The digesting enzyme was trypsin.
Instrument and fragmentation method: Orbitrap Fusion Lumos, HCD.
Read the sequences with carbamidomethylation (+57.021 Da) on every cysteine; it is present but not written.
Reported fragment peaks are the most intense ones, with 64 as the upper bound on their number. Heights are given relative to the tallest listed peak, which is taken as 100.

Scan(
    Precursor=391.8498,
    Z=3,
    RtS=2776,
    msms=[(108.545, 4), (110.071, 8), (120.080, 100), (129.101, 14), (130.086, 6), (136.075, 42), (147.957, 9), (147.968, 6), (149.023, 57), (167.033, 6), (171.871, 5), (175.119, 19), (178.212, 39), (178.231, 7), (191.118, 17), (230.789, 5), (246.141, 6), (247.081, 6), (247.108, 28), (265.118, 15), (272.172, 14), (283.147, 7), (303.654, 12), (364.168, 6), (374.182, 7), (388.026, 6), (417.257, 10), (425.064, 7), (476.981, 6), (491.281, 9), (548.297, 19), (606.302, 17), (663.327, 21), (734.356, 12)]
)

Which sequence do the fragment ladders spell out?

In neutral form, the 3+ precursor at m/z 391.8498 has a mass of 1172.528 Da.

Reading the y ions from the C-terminus, with water plus a proton (19.018) as the start:
y1 175.119: +156.101 = R
y 417.257: +242.138 = a gap that may be E + L/I, or K + N (this step gives no order)
y 548.297: +131.040 = M
y 663.327: +115.030 = D
y 734.356: +71.029 = A
Intact peptide (MH+) less the final y ion: 439.18 = a gap, left open

Reading, N- to C-terminus: {439.18}ADM{242.138}R (unresolved stretches are given as masses).

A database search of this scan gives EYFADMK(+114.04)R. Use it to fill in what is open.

EYF accounts for the 439.18 gap (calc. 439.174).
K(+114.04) accounts for the 242.138 gap (calc. 242.138).
Calculated mass 1172.528 Da; observed 1172.528 Da.

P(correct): 99%
Annotated peaks:
120.080: Imm-F
136.075: Imm-Y
175.119: y1
265.118: a2
417.257: y2
548.297: y3
663.327: y4
734.356: y5